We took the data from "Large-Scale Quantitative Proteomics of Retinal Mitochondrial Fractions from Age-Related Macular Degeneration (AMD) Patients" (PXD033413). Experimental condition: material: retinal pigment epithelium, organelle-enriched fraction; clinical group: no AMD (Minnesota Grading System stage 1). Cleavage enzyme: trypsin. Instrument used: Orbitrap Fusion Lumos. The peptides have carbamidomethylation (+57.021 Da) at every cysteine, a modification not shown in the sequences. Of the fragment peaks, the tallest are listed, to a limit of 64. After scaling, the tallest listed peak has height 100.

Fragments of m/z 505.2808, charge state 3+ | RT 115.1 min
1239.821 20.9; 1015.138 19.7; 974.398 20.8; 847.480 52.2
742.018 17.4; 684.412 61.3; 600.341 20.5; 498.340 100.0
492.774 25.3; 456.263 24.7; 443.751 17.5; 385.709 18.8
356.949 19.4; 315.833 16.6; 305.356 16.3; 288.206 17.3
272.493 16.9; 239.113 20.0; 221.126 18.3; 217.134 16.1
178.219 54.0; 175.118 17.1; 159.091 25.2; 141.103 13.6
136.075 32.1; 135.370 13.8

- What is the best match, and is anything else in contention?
    FPALTHYWPLIR (prob. 99%)

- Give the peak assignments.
  136.075	Y immonium
159.091	W immonium
175.118	y1
217.134	a2
239.113	internal TH
288.206	y2
492.774	y7^2
498.340	y4
684.412	y5
847.480	y6

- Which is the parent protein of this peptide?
  Mineralization regulator ANKH (ANKH, Q9HCJ1), residues 4 to 15.